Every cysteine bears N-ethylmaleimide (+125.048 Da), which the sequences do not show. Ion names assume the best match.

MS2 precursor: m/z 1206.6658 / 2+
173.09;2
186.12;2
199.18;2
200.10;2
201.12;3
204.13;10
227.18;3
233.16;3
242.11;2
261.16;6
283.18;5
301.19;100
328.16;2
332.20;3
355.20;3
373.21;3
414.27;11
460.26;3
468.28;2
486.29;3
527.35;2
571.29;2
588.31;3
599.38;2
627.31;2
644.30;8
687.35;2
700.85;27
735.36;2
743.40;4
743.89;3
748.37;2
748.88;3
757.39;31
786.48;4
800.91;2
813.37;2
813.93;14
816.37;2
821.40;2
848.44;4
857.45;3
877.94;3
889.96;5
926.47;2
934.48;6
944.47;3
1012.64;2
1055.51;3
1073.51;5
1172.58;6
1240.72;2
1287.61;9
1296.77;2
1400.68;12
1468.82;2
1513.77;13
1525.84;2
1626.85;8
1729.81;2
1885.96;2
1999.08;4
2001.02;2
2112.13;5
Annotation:
173.09,internal-TA
186.12,y2-H2O
199.18,internal-IL-CO
200.10,internal-AQ
201.12,internal-IS
204.13,y2
227.18,internal-IL
233.16,a2
261.16,b2
283.18,y3-H2O
301.19,y3
328.16,internal-AQQ
332.20,b3
373.21,internal-ISTA
414.27,y4
460.26,b4
527.35,y5
571.29,b5-NH3
588.31,b5
644.30,b10++
700.85,b11++
748.88,b12-NH3++
757.39,b12++
813.93,b13++
816.37,b6
848.44,b14-H2O++
857.45,b14++
934.48,b16-H2O++
944.47,b7
1012.64,y10
1073.51,b8
1172.58,b9
1287.61,b10
1400.68,b11
1513.77,b12
1626.85,b13
1885.96,b16
2112.13,b18
Candidate peptides:
1. LFAQQCKEVDILISTALIPGK - 0.99
Elemental formula: C110H182N26O32S; Mass error: +1.5 ppm; Share of listed intensity explained: 83%; Bonds covered: 17 of 20; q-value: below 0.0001; From protein: proton-translocating NAD(P)(+) transhydrogenase (Nnt, A0A8I6A0P0); Protein positions: 358-378; Taxon: Rattus norvegicus; Observed mass: 2411.317 Da; Order not shown by the fragments: L1-F2, T15-A16, G20-K21

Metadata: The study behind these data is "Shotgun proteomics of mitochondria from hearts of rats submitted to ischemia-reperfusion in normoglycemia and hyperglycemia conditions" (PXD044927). The sample comes from Rattus norvegicus. Sample details: material: cardiac mitochondria; treatment: ex vivo ischemia-reperfusion; medium: hyperglycemic Krebs-Henseleit buffer. Digestion of the proteins employed trypsin. Source instrument: Q Exactive HF.